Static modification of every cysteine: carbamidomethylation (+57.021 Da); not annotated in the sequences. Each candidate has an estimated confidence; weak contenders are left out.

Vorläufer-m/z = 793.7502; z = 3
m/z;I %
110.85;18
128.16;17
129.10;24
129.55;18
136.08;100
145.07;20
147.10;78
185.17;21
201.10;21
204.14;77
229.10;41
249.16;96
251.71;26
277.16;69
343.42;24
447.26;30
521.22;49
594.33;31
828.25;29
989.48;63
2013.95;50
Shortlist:
  YLVAFVPMVEQLGGQLISDDGK: 0.90
Explained intensity: 60%; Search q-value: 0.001; Order not shown by the fragments: Y1-L2, V3-A4, V6-I17, S18-D20, G21-K22
Ion assignments:
129.10 → y1-H2O
136.08 → immonium Y
201.10 → internal-PM-CO
204.14 → y2
229.10 → internal-PM
249.16 → a2
277.16 → b2
447.26 → b4
521.22 → y5
594.33 → b5

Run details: Recorded for this sample: material: cell pellet. The digest was prepared with trypsin. Measured on Q Exactive.